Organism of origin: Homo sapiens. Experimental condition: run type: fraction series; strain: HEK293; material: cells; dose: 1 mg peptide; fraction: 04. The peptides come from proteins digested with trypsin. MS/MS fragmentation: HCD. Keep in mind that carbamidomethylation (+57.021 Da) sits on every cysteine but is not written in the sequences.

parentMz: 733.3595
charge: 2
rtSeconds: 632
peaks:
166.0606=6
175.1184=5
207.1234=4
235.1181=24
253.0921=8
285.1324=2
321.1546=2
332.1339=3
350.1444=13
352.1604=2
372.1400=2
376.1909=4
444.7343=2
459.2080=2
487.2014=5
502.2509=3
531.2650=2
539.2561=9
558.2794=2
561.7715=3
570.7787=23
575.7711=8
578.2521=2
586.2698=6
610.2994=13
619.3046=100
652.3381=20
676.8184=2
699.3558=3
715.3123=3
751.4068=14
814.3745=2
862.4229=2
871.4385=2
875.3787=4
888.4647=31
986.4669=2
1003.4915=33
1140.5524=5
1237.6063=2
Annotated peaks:
175.1184,y1 +R
376.1909,y3 +SN
539.2561,y4 +Y
652.3381,y5 +L
751.4068,y6 +V
888.4647,y7 +H
444.7343,y7++
1003.4915,y8 +N(deam)
502.2509,y8++
1140.5524,y9 +H
570.7787,y9++
1237.6063,y10 +P
619.3046,y10++
676.8184,y11++ +D
578.2521,b5
715.3123,b6 +H
814.3745,b7 +V
871.4385,y7-NH3
986.4669,y8-NH3
561.7715,y9-H2O++
610.2994,y10-H2O++
207.1234,PH-CO internal
235.1181,PH internal
253.0921,HN(deam) internal
350.1444,DPH internal
352.1604,N(deam)HV internal
487.2014,PHN(deam)H internal
586.2698,PHN(deam)HV internal
699.3558,PHN(deam)HVL internal
Leading candidate: LDPHN(deam)HVLYSNR (confidence 99%)
Calculated mass: 1464.7110 Da
Precursor error: -4.5 ppm
Bonds covered: 10 of 11
Protein: Stress-induced-phosphoprotein 1 (STIP1, P31948)
Species: Homo sapiens